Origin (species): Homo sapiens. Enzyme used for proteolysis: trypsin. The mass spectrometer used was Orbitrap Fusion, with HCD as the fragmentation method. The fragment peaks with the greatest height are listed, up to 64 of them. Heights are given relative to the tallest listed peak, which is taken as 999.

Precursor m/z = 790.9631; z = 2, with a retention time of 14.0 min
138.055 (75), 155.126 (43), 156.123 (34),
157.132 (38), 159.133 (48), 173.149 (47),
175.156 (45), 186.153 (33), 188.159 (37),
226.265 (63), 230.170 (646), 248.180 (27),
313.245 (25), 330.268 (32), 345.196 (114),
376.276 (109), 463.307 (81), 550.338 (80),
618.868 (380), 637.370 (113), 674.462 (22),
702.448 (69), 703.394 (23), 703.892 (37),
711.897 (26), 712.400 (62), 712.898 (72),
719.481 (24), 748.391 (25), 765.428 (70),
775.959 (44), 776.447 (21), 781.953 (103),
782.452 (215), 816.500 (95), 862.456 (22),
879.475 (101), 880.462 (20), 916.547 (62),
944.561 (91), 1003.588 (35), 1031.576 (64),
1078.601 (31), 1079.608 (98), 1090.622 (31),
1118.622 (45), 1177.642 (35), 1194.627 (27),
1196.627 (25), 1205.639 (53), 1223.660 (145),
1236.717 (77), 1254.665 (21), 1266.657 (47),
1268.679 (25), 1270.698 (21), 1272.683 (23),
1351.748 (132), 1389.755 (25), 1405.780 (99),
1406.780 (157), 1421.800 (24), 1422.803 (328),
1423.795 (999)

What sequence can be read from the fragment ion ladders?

Converting the precursor at m/z 790.9631 (2+) to neutral mass gives 1579.912 Da.

y ions read from the C-terminal end; the starting point is water plus a proton (19.018):
y1 376.276: +357.258 = K(+229.16)
y2 463.307: +87.031 = S
y3 550.338: +87.031 = S
y4 637.370: +87.032 = S
y5 765.428: +128.058 = Q
y6 879.475: +114.047 = N
y7 1236.717: +357.242 = K(+229.16)
The gap from the last y ion to the whole peptide (MH+) is 344.20, which corresponds to D with the terminal +229.16

Stepping through the b ions from the N-terminus, beginning from a proton (1.007):
b1 345.196: +344.189 = D with the terminal +229.16
b2 702.448: +357.252 = K(+229.16)
b3 816.500: +114.052 = N
b4 944.561: +128.061 = Q
b5 1031.576: +87.015 = S
b6 1118.622: +87.046 = S
b7 1205.639: +87.017 = S
End of the b ladder to MH+ - H2O: 357.27 = K(+229.16)

The assignment is [TMT6plex]-DK[TMT6plex]NQSSSK[TMT6plex], and calculation gives its mass as 1579.914 Da.

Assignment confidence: high
Identified fragments: 376.276 is y1, 463.307 is y2, 550.338 is y3, 637.370 is y4, 765.428 is y5, 879.475 is y6, 1236.717 is y7, 618.868 is y7 2+, 345.196 is b1, 702.448 is b2, 816.500 is b3, 944.561 is b4, 1031.576 is b5, 1118.622 is b6, 1205.639 is b7, 748.391 is y5-NH3, 862.456 is y6-NH3, 674.462 is a2, 1003.588 is a5, 1090.622 is a6, 781.953 is p-H2O 2+, 782.452 is p-NH3 2+, 230.170 is intact tag